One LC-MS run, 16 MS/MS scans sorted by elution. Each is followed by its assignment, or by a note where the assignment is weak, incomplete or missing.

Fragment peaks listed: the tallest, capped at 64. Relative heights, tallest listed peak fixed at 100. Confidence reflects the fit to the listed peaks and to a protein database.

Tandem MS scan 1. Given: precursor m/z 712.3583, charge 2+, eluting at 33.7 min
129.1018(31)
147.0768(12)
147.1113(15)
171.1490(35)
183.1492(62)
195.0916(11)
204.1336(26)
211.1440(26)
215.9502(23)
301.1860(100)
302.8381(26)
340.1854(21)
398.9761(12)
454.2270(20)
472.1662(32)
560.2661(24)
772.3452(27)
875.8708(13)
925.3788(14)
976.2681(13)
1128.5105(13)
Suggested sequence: VVPLENPDGSDPGK
P(correct): 90%
Residues the ladder does not order: V1-P3, L4-N6, P7-D8, G9-D11
Annotated peaks: y1-H2O 129.1018, y1 147.1113, a2 171.1490, PL-CO internal 183.1492, y2 204.1336, PL internal 211.1440, y3 301.1860, PLE internal 340.1854, PLEN internal 454.2270, PDGSD internal 472.1662, y6 560.2661, y8 772.3452, y11 1128.5105

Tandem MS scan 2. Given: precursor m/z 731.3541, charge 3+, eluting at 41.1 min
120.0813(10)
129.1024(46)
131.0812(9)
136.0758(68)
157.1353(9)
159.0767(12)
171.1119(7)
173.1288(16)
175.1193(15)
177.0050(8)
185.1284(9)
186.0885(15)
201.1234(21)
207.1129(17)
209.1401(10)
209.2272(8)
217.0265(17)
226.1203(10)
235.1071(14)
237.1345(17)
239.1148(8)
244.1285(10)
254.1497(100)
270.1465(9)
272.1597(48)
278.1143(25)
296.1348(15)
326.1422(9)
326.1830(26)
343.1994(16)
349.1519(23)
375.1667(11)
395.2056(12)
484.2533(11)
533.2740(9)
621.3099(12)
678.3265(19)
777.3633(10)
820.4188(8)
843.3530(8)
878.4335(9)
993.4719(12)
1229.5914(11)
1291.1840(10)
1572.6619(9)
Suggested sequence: ASLAYNAAGGSHVDSIGHGTHVA
P(correct): 90%
From protein: Alkaline protease 1 (alp1, P28296)
Residues the ladder does not order: A1-S2, Y5-S11, H12-V13, S15-I16, G19-T20, H21-A23
Annotated peaks: a2 131.0812, immonium Y 136.0758, b2 159.0767, y2-H2O 171.1119, SL-CO internal 173.1288, LA internal 185.1284, NA internal 186.0885, SL internal 201.1234, AY-CO internal 207.1129, HV-CO internal 209.1401, AY internal 235.1071, HV internal 237.1345, TH internal 239.1148, b3-H2O 254.1497, b3 272.1597, YN internal 278.1143, HGT internal 296.1348, y3 326.1830, b4 343.1994, AYN internal 349.1519, SIGH internal 395.2056, y5 484.2533, y6 621.3099, y7 678.3265, b17-H2O(2+) 777.3633, y9 878.4335, y10 993.4719, y12 1229.5914

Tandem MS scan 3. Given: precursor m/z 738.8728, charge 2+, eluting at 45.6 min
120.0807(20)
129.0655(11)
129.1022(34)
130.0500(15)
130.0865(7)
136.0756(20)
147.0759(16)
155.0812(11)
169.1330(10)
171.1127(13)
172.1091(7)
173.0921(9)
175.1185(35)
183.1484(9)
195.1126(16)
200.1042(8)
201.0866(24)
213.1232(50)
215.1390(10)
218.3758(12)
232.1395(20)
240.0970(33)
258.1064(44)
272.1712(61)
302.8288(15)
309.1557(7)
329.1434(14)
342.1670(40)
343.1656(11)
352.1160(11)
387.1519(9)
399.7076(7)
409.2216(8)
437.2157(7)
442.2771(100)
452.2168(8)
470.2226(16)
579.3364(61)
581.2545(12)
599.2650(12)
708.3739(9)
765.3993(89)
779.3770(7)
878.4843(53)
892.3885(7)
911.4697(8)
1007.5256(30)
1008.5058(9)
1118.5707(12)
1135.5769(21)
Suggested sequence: (+27.99)-IAEQEIGEHPLGR
P(correct): 85%
Residues the ladder does not order: I1-A2, P10-L11
Annotated peaks: IG internal 171.1127, AE-CO internal 173.0921, y1 175.1185, b2-H2O 195.1126, AE internal 201.0866, b2 213.1232, y2 232.1395, EQ-H2O internal 240.0970, EQ internal 258.1064, AEQ internal 329.1434, b3 342.1670, EQE internal 387.1519, IGEH internal 437.2157, y4 442.2771, b4-H2O 452.2168, b4 470.2226, y5 579.3364, b5-H2O 581.2545, b5 599.2650, y6 708.3739, y7 765.3993, y8 878.4843, y9 1007.5256, y10-NH3 1118.5707, y10 1135.5769

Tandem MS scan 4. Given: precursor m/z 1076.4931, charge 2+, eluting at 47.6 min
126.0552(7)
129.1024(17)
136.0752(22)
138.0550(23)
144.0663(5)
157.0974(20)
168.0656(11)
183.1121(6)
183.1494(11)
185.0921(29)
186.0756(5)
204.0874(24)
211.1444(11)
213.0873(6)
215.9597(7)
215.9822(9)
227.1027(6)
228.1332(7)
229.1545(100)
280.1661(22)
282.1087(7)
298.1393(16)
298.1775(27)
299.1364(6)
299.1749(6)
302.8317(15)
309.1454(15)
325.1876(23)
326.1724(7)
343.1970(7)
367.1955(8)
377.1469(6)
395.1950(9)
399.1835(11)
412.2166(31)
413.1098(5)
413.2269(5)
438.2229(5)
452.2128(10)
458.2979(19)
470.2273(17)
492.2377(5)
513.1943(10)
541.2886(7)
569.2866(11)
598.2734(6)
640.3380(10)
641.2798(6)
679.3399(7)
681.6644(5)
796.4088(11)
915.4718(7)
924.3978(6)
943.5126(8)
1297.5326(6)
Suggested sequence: SPLNPDANDQKDYSYTNPL
P(correct): 90%
From protein: Extracellular protein, putative (AFUA_6G10930, Q4WM72)
Residues the ladder does not order: S1-P2, P5-D9, Q10-T16, P18-L19
Annotated peaks: immonium Y 136.0752, a2 157.0974, b2 185.0921, y2-H2O 211.1444, PD internal 213.0873, LN internal 228.1332, y2 229.1545, b3-H2O 280.1661, b3 298.1775, y3-H2O 325.1876, y3-NH3 326.1724, y3 343.1970, b4-NH3 395.1950, b4 412.2166, b5-NH3 492.2377, PDAND internal 513.1943, b9 924.3978

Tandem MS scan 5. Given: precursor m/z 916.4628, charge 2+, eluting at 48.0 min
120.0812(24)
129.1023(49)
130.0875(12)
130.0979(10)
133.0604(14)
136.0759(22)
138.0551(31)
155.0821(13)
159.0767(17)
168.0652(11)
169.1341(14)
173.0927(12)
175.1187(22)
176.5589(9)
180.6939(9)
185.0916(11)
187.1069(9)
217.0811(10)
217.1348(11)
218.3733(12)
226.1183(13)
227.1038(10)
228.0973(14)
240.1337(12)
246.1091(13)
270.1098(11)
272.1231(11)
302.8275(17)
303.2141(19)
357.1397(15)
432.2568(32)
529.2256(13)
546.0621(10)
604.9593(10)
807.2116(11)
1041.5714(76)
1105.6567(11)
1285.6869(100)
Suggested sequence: TGSEATPFPGLNIDEKR
P(correct): 90%
Residues the ladder does not order: T1-G2, E4-T6, P7-F8, P9-D14
Annotated peaks: immonium F 120.0812, PG internal 155.0821, b2 159.0767, AT internal 173.0927, y1 175.1187, SE internal 217.0811, b3-H2O 228.0973, b3 246.1091, y2 303.2141, b4-H2O 357.1397, y3 432.2568, b6-H2O 529.2256, y9 1041.5714, y11 1285.6869

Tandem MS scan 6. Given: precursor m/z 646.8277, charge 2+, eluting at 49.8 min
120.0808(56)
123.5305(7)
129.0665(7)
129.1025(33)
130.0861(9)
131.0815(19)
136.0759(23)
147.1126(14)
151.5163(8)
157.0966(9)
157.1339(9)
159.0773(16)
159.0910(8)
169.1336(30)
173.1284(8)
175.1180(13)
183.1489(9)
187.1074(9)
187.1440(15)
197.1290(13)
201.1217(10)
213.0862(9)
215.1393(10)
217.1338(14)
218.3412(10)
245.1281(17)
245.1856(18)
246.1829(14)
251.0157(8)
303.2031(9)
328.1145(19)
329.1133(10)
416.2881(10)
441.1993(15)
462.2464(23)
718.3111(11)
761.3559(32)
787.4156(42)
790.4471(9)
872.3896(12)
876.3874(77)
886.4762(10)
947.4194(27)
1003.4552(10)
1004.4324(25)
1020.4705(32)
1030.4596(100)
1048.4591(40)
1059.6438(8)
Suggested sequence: SAFRPSDDATIL
P(correct): 99%
Residues the ladder does not order: S1-A2, F3-R4, P5-D7
Annotated peaks: immonium F 120.0808, a2 131.0815, b2 159.0773, TI-CO internal 187.1440, TI-H2O internal 197.1290, TI internal 215.1393, y2 245.1856, b4 462.2464, b7 761.3559, b8 876.3874, b9 947.4194, a10 1020.4705, b10-H2O 1030.4596, b10 1048.4591

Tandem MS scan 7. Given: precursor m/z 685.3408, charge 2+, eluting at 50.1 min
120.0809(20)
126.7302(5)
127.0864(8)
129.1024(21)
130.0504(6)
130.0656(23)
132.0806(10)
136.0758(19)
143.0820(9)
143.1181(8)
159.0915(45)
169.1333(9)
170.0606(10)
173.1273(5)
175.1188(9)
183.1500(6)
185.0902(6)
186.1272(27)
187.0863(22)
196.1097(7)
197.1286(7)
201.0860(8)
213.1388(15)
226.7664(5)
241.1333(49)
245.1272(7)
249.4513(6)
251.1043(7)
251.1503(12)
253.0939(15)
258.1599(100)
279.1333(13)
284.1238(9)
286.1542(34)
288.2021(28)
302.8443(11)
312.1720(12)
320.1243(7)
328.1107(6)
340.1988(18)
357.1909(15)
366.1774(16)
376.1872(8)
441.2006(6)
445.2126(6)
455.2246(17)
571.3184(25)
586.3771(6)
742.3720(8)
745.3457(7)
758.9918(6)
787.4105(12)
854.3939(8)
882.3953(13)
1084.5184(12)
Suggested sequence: WVAAAESSIDHLA
P(correct): 85%
Residues the ladder does not order: W1-V2, A4-E6, S7-I9, H11-A13
Annotated peaks: immonium W 159.0915, a2 258.1599, b2 286.1542, y3 340.1988, b3 357.1909, IDH internal 366.1774, y4 455.2246, y7 742.3720, y11 1084.5184

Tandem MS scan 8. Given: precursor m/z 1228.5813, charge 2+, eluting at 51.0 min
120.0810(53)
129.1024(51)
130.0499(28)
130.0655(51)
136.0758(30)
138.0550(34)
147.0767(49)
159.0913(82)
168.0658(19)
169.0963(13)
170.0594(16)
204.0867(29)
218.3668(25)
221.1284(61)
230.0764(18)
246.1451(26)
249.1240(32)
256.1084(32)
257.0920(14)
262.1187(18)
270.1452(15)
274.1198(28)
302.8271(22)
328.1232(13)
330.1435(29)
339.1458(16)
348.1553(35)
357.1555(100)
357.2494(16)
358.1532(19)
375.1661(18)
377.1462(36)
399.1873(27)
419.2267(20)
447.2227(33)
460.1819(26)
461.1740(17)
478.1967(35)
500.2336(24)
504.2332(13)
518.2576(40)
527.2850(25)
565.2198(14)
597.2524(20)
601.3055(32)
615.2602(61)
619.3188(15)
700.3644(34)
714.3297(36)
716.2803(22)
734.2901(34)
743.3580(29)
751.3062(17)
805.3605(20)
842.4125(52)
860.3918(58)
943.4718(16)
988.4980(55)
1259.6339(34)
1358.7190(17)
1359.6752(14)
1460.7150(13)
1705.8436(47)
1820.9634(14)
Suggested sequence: WSTFNDPSYVATVKPATETDVQ
P(correct): 90%
From protein: FAD-linked oxidoreductase fmqD (fmqD, Q4WLW6)
Residues the ladder does not order: W1-S2, F4-D6, P7-Y9, A11-V13, P15-D20
Annotated peaks: immonium F 120.0810, y1-NH3 130.0499, immonium Y 136.0758, y1 147.0767, immonium W 159.0913, y2 246.1451, b2-H2O 256.1084, PAT internal 270.1452, b2 274.1198, PSY-H2O internal 330.1435, PSY internal 348.1553, b3-H2O 357.1555, b3 375.1661, FND internal 377.1462, PATE internal 399.1873, PSYV internal 447.2227, TFND internal 478.1967, PATET internal 500.2336, PSYVA internal 518.2576, PATETD internal 615.2602, b6 751.3062, y8 860.3918, y9 988.4980, y12 1259.6339, y13 1358.7190

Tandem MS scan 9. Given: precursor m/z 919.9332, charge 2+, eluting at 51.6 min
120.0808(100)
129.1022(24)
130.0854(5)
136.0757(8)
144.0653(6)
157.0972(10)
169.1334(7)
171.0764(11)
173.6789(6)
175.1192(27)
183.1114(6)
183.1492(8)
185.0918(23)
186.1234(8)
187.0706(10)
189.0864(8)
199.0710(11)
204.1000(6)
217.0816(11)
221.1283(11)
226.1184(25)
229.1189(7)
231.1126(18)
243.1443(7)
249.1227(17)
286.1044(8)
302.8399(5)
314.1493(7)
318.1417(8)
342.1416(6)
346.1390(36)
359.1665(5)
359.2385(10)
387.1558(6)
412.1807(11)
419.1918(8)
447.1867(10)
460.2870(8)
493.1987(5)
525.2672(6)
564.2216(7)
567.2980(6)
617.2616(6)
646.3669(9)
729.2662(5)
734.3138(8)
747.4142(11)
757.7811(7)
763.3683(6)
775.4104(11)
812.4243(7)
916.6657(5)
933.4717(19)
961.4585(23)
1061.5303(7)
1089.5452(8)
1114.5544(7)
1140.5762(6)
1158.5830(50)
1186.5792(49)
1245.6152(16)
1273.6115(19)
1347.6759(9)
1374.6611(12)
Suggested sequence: DTFTTS(+27.99)PQGETWTAIR
P(correct): 60%
Competing matches: DTFTT(+27.99)SPQGETWTAIR, probability 25%
Annotated peaks (top candidate): immonium F 120.0808, y1 175.1192, GE internal 187.0706, a2 189.0864, b2-H2O 199.0710, b2 217.0816, TF-CO internal 221.1283, PQ internal 226.1184, TF-H2O internal 231.1126, TF internal 249.1227, b3-H2O 346.1390, y3 359.2385, PQGE internal 412.1807, b4-H2O 447.1867, y4 460.2870, y5 646.3669, y6 747.4142, y8 933.4717, y9 1061.5303, y10-H2O 1140.5762, y10 1158.5830, y11 1273.6115, y12 1374.6611

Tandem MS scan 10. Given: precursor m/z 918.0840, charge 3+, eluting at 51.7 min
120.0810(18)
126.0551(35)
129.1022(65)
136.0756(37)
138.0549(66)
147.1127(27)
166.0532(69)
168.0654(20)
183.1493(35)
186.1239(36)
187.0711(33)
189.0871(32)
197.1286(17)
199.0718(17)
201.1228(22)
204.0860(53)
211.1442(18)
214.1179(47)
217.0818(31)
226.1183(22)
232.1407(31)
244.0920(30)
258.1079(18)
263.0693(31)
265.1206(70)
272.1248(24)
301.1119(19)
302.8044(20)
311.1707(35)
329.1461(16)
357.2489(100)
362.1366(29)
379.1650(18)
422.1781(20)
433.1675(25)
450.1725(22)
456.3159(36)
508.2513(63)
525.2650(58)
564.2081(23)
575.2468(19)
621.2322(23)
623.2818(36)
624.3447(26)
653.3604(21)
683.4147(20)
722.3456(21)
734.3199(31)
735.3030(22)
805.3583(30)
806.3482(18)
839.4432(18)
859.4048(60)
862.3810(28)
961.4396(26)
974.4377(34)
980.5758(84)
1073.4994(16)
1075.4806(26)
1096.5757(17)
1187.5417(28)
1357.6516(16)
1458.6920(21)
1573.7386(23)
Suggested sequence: SEGGEGVDAYTIDTGINVDHVDFEGR
P(correct): 90%
Residues the ladder does not order: S1-E2, G3-I12, G15-I16, F23-E24, G25-R26
Annotated peaks: immonium F 120.0810, immonium Y 136.0756, a2 189.0871, b2-H2O 199.0718, b2 217.0818, y2 232.1407, EGG internal 244.0920, GVD internal 272.1248, GGEG internal 301.1119, NVD internal 329.1461, y4 508.2513, y5 623.2818, y6 722.3456, y7 859.4048, y8 974.4377, y9 1073.4994, y10 1187.5417, y12 1357.6516, y13 1458.6920, y14 1573.7386

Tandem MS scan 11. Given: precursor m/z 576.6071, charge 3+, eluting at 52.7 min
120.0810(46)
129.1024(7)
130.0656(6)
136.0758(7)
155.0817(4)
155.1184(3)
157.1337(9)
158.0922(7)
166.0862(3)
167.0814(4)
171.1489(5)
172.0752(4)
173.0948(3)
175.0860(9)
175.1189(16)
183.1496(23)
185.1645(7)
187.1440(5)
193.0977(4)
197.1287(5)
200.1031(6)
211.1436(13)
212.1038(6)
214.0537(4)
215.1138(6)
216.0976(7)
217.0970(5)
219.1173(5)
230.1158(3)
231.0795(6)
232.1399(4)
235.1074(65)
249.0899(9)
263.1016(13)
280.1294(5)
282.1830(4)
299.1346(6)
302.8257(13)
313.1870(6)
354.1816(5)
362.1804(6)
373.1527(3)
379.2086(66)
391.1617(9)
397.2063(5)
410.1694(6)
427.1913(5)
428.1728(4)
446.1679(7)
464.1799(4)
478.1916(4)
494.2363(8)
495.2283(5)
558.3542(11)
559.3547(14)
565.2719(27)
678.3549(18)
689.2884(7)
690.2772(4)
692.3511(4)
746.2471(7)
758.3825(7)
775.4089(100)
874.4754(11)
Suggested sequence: DFQSGATM(+15.99)VPLADFGR
P(correct): 99%
From protein: Aspergillopepsin, putaitve (AFUA_7G01200, Q4WAG2)
Residues the ladder does not order: D1-F2, G5-M8
Annotated peaks: immonium F 120.0810, y1-NH3 158.0922, y1 175.1189, PL-CO internal 183.1496, VP internal 197.1287, PL internal 211.1436, y2-NH3 215.1138, QS internal 216.0976, TM(+15.99)-H2O internal 231.0795, y2 232.1399, a2 235.1074, TM(+15.99) internal 249.0899, b2 263.1016, PLA internal 282.1830, y3-NH3 362.1804, b3-H2O 373.1527, y3 379.2086, b3 391.1617, PLAD internal 397.2063, b4 478.1916, y4 494.2363, y5 565.2719, y6 678.3549, b7-H2O 689.2884, b7-NH3 690.2772, y7-NH3 758.3825, y7 775.4089, y8 874.4754

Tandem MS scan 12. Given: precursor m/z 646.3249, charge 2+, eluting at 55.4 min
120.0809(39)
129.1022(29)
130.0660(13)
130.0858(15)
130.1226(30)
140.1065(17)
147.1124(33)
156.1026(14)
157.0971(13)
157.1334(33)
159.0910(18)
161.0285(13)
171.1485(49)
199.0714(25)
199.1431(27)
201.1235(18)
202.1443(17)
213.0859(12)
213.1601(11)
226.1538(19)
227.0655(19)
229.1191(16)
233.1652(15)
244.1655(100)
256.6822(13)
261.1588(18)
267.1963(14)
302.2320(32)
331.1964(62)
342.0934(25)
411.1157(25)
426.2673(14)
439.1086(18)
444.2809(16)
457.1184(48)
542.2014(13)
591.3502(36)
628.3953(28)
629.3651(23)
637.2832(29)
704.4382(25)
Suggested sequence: EDDDLLFLSPK
P(correct): 99%
From protein: N-acetylglucosaminylphosphatidylinositol deacetylase (AFUA_8G00630, Q4WB08)
Residues the ladder does not order: E1-L5
Annotated peaks: immonium F 120.0809, y1-H2O 129.1022, y1-NH3 130.0858, y1 147.1124, LS internal 201.1235, y2-H2O 226.1538, b2-H2O 227.0655, DL internal 229.1191, LF-CO internal 233.1652, y2 244.1655, LF internal 261.1588, y3 331.1964, b3-H2O 342.0934, y4-H2O 426.2673, y4 444.2809, b4-H2O 457.1184, y5 591.3502, y6 704.4382

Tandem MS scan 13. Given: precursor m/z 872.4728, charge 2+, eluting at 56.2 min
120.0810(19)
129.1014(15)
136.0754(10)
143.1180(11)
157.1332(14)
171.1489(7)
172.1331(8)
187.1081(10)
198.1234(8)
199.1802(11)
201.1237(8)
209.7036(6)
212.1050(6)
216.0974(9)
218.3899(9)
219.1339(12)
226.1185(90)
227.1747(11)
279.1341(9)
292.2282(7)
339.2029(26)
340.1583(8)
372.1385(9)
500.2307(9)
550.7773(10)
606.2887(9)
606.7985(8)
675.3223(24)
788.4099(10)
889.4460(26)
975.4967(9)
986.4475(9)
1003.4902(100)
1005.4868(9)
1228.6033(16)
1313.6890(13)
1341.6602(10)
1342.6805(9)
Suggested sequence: RAFANDLTNPQLIAVT
P(correct): 90%
From protein: GmrSD restriction endonucleases C-terminal domain-containing protein (AFUA_5G01420, Q4WE15)
Residues the ladder does not order: R1-D6, L12-A14, V15-T16
Annotated peaks: immonium F 120.0810, y2-H2O 201.1237, y2 219.1339, PQL internal 339.2029, NPQ internal 340.1583, b10(2+) 550.7773, b11-NH3(2+) 606.2887, b6 675.3223, b7 788.4099, b8 889.4460, a9 975.4967, b9 1003.4902, b11 1228.6033

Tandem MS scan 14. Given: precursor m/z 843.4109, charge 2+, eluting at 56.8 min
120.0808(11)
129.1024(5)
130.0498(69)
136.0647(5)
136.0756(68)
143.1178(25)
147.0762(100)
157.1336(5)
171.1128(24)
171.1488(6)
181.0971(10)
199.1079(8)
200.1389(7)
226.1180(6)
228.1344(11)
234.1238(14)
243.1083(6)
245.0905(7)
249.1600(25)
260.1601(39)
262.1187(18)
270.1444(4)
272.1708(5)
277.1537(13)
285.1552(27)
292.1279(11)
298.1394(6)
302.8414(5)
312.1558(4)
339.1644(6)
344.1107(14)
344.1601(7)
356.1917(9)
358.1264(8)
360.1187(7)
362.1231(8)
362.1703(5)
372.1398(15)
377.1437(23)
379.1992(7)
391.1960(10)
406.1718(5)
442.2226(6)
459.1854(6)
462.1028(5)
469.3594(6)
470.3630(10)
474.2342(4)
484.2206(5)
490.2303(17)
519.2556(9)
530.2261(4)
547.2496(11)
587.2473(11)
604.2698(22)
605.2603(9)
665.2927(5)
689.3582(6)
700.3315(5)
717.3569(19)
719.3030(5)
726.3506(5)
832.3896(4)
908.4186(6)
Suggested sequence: AVNFDPTYQNIYIQ
P(correct): 70%
Annotated peaks: immonium F 120.0808, y1-NH3 130.0498, immonium Y 136.0756, a2 143.1178, y1 147.0762, b2 171.1128, PT-H2O internal 181.0971, PT internal 199.1079, NI-CO internal 200.1389, NI internal 228.1344, NF-CO internal 234.1238, QN internal 243.1083, IY-CO internal 249.1600, y2 260.1601, NF internal 262.1187, IY internal 277.1537, b3 285.1552, YQ internal 292.1279, PTY-H2O internal 344.1601, QNI internal 356.1917, PTY internal 362.1703, NFD internal 377.1437, NIY internal 391.1960, YQN internal 406.1718, PTYQ internal 490.2303, a5 519.2556, b5-NH3 530.2261, b5 547.2496, PTYQN internal 604.2698, PTYQNI internal 717.3569, b8 908.4186

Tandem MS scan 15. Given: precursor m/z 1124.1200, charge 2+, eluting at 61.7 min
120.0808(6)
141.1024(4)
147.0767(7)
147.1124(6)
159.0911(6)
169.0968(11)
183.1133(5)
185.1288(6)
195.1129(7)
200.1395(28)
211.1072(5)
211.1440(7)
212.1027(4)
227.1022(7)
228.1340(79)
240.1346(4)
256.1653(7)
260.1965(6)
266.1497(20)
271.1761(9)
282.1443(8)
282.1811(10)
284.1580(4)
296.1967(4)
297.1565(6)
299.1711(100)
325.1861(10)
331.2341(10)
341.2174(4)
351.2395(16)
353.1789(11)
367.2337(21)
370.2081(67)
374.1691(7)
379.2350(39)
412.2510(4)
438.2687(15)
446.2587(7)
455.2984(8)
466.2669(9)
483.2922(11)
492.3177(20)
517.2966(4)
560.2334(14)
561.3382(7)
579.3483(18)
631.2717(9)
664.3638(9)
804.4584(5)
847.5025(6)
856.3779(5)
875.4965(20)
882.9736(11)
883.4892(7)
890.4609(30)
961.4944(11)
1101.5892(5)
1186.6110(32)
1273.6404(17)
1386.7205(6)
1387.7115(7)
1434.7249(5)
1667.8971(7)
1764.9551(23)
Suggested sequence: NLAALPPAILSPQAPEFADALK
P(correct): 99%
From protein: Laccase abr2 (abr2, E9RBR0)
Residues the ladder does not order: N1-L2, P7-I9, P12-Q13, P15-E16
Annotated peaks: immonium F 120.0808, PA-CO internal 141.1024, y1 147.1124, PA internal 169.0968, LA internal 185.1288, PP internal 195.1129, a2 200.1395, b2-NH3 211.1072, LP internal 211.1440, PE internal 227.1022, b2 228.1340, LAA internal 256.1653, y2 260.1965, PPA internal 266.1497, a3 271.1761, b3-NH3 282.1443, ALP internal 282.1811, PQA internal 297.1565, b3 299.1711, y3 331.2341, b4-NH3 353.1789, b4 370.2081, PEF internal 374.1691, ALPP internal 379.2350, y4 446.2587, a5 455.2984, b5-NH3 466.2669, b5 483.2922, PPAIL internal 492.3177, y5 517.2966, PEFAD internal 560.2334, PPAILS internal 579.3483, PEFADA internal 631.2717, y6 664.3638, y17(2+) 882.9736, y8 890.4609, y9 961.4944, y11 1186.6110, y12 1273.6404, y13 1386.7205, y16 1667.8971, y17 1764.9551

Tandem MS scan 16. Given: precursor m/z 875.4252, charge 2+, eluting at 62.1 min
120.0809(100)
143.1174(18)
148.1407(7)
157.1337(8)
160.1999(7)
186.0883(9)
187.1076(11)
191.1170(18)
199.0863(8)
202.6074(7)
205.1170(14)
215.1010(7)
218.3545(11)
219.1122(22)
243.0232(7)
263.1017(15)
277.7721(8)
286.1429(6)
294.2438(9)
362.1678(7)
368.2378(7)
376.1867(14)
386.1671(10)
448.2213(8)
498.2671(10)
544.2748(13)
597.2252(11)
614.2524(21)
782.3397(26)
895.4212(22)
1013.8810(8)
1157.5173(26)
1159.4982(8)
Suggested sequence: AGGAEGGNPALFDVAFAVS
P(correct): 90%
Residues the ladder does not order: A1-G3, A4-E5, G6-N8, P9-A10, F12-D13, V14-A17, V18-S19
Annotated peaks: immonium F 120.0809, b3 186.0883, y2-H2O 187.1076, AF-CO internal 191.1170, y2 205.1170, DV internal 215.1010, AF internal 219.1122, FD internal 263.1017, FDV internal 362.1678, LFD internal 376.1867, b5 386.1671, PALFD internal 544.2748, b8-NH3 597.2252, b8 614.2524, b10 782.3397, b11 895.4212, b13 1157.5173

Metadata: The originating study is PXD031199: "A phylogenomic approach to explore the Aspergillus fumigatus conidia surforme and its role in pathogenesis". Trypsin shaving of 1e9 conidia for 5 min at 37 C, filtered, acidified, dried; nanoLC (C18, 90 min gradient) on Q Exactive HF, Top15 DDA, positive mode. Conditions of this sample: material: conidial surface peptides (trypsin shaving); medium: potato dextrose agar. The sample was digested using trypsin. Acquired on Q Exactive HF.